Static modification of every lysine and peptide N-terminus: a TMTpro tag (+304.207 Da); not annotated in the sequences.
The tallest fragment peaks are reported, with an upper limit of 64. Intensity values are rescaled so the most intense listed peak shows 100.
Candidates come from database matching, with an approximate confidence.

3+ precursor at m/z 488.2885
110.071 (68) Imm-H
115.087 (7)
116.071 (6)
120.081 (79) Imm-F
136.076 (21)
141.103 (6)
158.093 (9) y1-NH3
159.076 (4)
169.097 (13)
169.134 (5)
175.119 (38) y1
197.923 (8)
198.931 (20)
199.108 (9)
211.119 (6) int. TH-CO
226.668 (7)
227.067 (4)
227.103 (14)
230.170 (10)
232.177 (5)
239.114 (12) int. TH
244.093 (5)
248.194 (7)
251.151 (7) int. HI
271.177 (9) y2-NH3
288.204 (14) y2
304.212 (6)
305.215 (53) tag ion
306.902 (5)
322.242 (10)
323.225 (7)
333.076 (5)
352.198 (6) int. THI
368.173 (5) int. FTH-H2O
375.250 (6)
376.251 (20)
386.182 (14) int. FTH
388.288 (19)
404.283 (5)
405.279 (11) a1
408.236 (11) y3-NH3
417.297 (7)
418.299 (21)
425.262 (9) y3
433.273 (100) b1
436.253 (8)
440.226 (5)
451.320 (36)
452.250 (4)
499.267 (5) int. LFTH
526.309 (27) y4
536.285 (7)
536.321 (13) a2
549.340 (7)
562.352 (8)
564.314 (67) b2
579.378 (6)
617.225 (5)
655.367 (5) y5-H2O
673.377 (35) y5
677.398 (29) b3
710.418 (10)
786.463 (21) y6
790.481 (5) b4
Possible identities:
#1 QMLLFTHIR	99%
Molecular formula: C61[13C]7H112N16[15N]2O15S; Theoretical neutral mass: 1461.8451 Da; Explained intensity: 65%; Cleavages seen: 8 of 8; Protein: E3 ubiquitin-protein ligase HUWE1 (HUWE1, Q7Z6Z7); Protein's organism: Homo sapiens

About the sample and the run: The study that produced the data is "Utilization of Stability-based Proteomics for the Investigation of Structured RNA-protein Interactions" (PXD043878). Sample origin: Homo sapiens. Peptides were produced with trypsin as the protease. Acquired on Orbitrap Exploris 480 with HCD.